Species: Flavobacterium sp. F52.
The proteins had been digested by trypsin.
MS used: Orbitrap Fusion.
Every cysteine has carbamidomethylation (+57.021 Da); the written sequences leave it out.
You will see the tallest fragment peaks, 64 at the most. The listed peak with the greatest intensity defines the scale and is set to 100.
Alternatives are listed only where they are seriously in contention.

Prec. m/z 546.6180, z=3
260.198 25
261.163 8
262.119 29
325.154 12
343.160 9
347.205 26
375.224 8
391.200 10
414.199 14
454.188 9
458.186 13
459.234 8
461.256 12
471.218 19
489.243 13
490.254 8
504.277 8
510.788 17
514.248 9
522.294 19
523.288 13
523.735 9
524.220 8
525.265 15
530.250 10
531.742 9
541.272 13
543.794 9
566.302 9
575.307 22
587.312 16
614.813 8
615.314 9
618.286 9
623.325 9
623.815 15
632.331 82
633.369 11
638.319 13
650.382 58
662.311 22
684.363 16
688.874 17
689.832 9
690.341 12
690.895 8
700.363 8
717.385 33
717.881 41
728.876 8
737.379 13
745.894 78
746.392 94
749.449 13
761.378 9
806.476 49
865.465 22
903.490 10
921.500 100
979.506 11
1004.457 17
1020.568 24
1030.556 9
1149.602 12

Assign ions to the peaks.
260.198 = y2+ +LK; 375.224 = y3+ +D; 522.294 = y4+ +F; 650.382 = y5+ +K; 749.449 = y6+ +V; 806.476 = y7+ +G; 921.500 = y8+ +D; 461.256 = y8++; 1020.568 = y9+ +V; 510.788 = y9++; 1149.602 = y10+ +E; 575.307 = y10++; 688.874 = y12++ +IN; 717.385 = y13++ +G; 745.894 = y14++ +G; 262.119 = b3+ +FGG; 489.243 = b5+ +IN; 618.286 = b6+ +E; 632.331 = b12++; 689.832 = b13++ +D; 504.277 = y4-H2O+; 633.369 = y5-NH3+; 903.490 = y8-H2O+; 566.302 = y10-H2O++; 623.325 = b12-H2O++; 623.815 = b12-NH3++; 737.379 = b14-H2O++; 343.160 = internal NEV; 414.199 = internal GINE; 458.186 = internal NEVD; 717.881 = y13++ isotope; 746.392 = y14++ isotope

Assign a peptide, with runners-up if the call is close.
1. FGGINEVDGVKFDLK	0.90

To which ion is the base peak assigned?
The ion at m/z 921.500 is y8+, corresponding to the last 8 residues (DGVKFDLK), charge 1+.

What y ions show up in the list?
y2, y3, y4, y5, y6, y7, y8, y9, y10, y12, y13 and y14.